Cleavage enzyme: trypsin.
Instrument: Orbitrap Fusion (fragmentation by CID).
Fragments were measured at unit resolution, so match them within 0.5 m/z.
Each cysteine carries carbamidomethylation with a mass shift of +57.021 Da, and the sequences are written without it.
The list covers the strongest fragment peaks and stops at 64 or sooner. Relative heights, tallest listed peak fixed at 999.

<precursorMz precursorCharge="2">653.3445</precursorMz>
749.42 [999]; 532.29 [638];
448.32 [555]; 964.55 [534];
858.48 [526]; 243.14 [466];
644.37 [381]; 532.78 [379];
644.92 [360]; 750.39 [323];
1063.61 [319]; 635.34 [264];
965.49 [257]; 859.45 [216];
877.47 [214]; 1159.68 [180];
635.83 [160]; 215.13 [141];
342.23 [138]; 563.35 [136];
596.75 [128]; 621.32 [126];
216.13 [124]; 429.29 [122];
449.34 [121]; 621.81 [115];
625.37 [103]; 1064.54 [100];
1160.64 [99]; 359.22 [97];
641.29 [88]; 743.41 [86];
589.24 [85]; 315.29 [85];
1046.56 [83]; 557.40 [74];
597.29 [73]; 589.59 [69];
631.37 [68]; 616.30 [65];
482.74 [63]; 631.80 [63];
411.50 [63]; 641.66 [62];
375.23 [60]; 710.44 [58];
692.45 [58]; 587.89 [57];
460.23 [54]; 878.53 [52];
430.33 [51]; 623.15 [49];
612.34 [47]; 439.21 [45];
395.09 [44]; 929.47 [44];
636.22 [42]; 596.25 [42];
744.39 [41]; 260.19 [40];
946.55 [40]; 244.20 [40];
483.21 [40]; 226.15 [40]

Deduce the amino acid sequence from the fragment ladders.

The 2+ precursor at m/z 653.3445 corresponds to a neutral mass of 1304.674 Da.

We read the y series from the C-terminus, starting from water plus a proton (19.018):
y2 260.19: +241.17 = a gap (could be K/Q + L/I, in either order)
y4 448.32: +188.13 = a gap (could be G + M, or S + T, in either order)
y5 563.35: +115.03 = D
y6 692.45: +129.10 = E
y7 749.42: +56.97 = G
y8 877.47: +128.05 = K/Q
y9 964.55: +87.08 = S
y10 1063.61: +99.06 = V
Delta (MH+ - last y): 242.07 = a gap (could be E + L/I, or K/Q + N, in either order)

b ladder as read from the N-terminus, with a proton (1.007) as the base:
b2 243.14: +242.13 = a gap (could be E + L/I, or K/Q + N, in either order)
b3 342.23: +99.09 = V
b4 429.29: +87.06 = S
b5 557.40: +128.11 = K/Q
b? 743.41: +186.01 = a gap (could be W, or A + D, or E + G, or S + V, in either order)
b? 858.48: +115.07 = D
b? 1046.56: +188.08 = a gap (could be G + M, or S + T, in either order)
b? 1159.68: +113.12 = L/I
Delta (MH+ - H2O - last b): 127.99 = K/Q

The steps fix [242.13 Da]VS(K/Q)GED[188.08 Da]L(K/Q), where a mass stands for residues that they leave open. Any L could be I.

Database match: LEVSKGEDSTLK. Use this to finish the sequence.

Gap 242.13 -> LE (242.127)
Gap 188.08 -> ST (188.080)
Peptide mass: 1304.682 Da (calculated).

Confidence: 0.99
Assigned peaks: {"749.42": "y7", "532.29": "y10(2+)", "448.32": "y4", "964.55": "y9", "858.48": "b8", "243.14": "b2", "644.37": "prec-H2O(2+)", "750.39": "y7 M+1", "1063.61": "y10", "965.49": "y9 M+1", "859.45": "b8 M+1", "877.47": "y8", "1159.68": "b11", "215.13": "a2", "342.23": "b3", "563.35": "y5", "596.75": "y11(2+)", "429.29": "b4", "449.34": "y4 M+1", "1064.54": "y10 M+1", "1160.64": "b11 M+1", "743.41": "b7", "1046.56": "b10", "557.40": "b5", "597.29": "b6-NH3", "482.74": "y9(2+)", "375.23": "y7(2+)", "692.45": "y6", "587.89": "y11-H2O(2+)", "878.53": "y8 M+1", "439.21": "y8(2+)", "744.39": "b7 M+1", "260.19": "y2", "946.55": "y9-H2O", "226.15": "b2-NH3"}